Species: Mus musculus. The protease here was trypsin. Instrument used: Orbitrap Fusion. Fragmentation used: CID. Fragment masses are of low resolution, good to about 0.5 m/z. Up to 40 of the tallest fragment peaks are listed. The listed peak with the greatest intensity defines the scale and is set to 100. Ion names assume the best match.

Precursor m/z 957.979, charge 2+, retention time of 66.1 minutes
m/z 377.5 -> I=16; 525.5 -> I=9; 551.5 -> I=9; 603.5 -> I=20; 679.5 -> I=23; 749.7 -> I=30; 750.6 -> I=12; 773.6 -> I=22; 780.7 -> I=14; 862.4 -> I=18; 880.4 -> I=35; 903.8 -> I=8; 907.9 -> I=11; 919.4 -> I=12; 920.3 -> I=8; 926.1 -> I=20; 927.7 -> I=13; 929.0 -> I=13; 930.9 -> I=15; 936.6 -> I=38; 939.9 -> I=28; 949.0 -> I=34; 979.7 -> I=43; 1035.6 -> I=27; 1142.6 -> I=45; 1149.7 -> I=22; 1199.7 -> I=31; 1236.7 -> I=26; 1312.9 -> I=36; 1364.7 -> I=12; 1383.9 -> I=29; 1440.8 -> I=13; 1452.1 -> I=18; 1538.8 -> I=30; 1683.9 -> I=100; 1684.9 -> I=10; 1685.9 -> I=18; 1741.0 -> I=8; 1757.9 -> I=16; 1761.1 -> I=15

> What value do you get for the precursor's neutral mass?
The expression (m/z − 1.00728) × 2 evaluates to 1913.943 Da.

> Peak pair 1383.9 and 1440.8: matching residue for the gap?
That is a gap of 56.9, so it matches glycine (G) (residue mass 57.0).

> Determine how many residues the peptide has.
Length: 17 residues.

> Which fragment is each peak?
1683.9  b15
1142.6  b8
979.7  b7
936.6  y10
1312.9  b10
880.4  b6
949.0  precursor-H2O(2+)
1199.7  b9
1538.8  y16
1383.9  b11
1035.6  y11
1236.7  y13
679.5  b4
1149.7  y12
773.6  y9
603.5  y7
862.4  b6-H2O
1452.1  y15
377.5  b1
1440.8  b12
1364.7  y14
1684.9  b15 iso1
551.5  b3
1741.0  b16

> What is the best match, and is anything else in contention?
{"[+229.1629]-FSSQSNVYGLAGGADGR": "confident"}